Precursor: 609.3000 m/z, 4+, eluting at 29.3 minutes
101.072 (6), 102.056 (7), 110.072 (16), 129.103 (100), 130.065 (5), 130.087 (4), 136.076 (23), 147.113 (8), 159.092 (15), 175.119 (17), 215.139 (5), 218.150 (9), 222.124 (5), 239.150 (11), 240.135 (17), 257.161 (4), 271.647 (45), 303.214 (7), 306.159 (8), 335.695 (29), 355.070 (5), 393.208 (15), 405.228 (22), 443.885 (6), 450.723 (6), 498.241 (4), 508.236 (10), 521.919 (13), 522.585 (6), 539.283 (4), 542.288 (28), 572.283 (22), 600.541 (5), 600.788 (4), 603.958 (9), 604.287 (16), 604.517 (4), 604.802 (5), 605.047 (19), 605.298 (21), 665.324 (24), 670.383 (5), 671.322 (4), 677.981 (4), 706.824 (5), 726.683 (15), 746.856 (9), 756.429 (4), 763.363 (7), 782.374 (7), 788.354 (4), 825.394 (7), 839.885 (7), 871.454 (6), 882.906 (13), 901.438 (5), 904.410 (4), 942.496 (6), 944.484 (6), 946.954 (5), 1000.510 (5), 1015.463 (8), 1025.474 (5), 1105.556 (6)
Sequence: KQKELEDAYWKDDDKHVMR
Confidence in the match: very high, 99%
Modifications: none | Precursor mass error: -1.6 ppm | Share of listed intensity explained: 68% | Bonds covered: 16 of 18 | From protein: Coiled-coil domain-containing protein 124 (CCDC124, Q96CT7) | Protein positions: 30-48 | Taxon: Homo sapiens | Observed mass: 2433.171 Da | Order taken from the database: K1-Q2, E4-L5
Identified fragments:
101.072 6 immonium Q
102.056 7 immonium E
110.072 16 immonium H
129.103 100 ?
130.065 5 ?
130.087 4 ?
136.076 23 immonium Y
147.113 8 ?
159.092 15 immonium W
175.119 17 y1+
215.139 5 ?
218.150 9 ?
222.124 5 ?
239.150 11 b2-H2O+
240.135 17 b2-NH3+
257.161 4 b2+
271.647 45 y4++
303.214 7 ?
306.159 8 y2+
335.695 29 y5++
355.070 5 ?
393.208 15 y6++
405.228 22 y3+
443.885 6 y10+++
450.723 6 y7++
498.241 4 y11+++
508.236 10 y8++
521.919 13 y12+++
522.585 6 ?
539.283 4 ?
542.288 28 y4+
572.283 22 y9++
600.541 5 ?
600.788 4 ?
603.958 9 ?
604.287 16 ?
604.517 4 ?
604.802 5 parent-H2O++++
605.047 19 parent-NH3++++
605.298 21 parent-NH3++++ isotope
665.324 24 y10++
670.383 5 y5+
671.322 4 ?
677.981 4 ?
706.824 5 ?
726.683 15 y17+++
746.856 9 y11++
756.429 4 b6+
763.363 7 ?
782.374 7 y12++
788.354 4 ?
825.394 7 b13++
839.885 7 y13++
871.454 6 b7+
882.906 13 b14++
901.438 5 ?
904.410 4 y14++
942.496 6 b8+
944.484 6 ?
946.954 5 b15++
1000.510 5 ?
1015.463 8 y8+
1025.474 5 y16++
1105.556 6 b9+

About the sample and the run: This sample is of Homo sapiens origin. Recorded for this sample: strain: K562; material: cytoplasmic fraction; extract: total protein; method: nanoLC-MS/MS Q Exactive Plus, data-dependent; fraction: unfractionated. Cleaved with trypsin. Fragmentation mode: HCD.